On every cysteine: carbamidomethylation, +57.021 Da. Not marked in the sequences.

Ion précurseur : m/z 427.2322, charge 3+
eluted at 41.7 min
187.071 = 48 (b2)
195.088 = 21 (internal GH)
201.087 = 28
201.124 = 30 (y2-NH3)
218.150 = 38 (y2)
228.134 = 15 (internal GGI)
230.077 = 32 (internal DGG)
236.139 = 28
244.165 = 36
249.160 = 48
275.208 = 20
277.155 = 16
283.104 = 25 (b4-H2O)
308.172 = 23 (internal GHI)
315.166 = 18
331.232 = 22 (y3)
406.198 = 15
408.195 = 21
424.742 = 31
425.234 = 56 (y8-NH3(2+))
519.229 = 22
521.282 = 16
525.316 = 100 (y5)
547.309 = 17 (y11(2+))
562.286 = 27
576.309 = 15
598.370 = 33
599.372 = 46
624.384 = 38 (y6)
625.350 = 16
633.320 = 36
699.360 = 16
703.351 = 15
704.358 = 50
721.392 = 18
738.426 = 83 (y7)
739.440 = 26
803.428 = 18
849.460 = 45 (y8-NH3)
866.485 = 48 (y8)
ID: ADGGIQNVGHIAK
How sure: 0.99
Other possibilities: -
Chemical formula: C54H90N18O18 | Calculated monoisotopic mass: 1278.6680 Da | Share of listed intensity explained: 51% | Cleavages seen: 7 of 12 | Observed mass: 1278.675 Da | Order not fixed by the main ion series: A1-D2, G3-I5, G9-H10, A12-K13

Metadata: Origin (species): Homo sapiens. Sample details: run type: fraction series; material: cell lysate tryptic digest; method: 2D SCX-RP UHPLC-MS/MS, long gradients; fraction: SCX 50 mM salt step. The spectra were recorded with HCD fragmentation.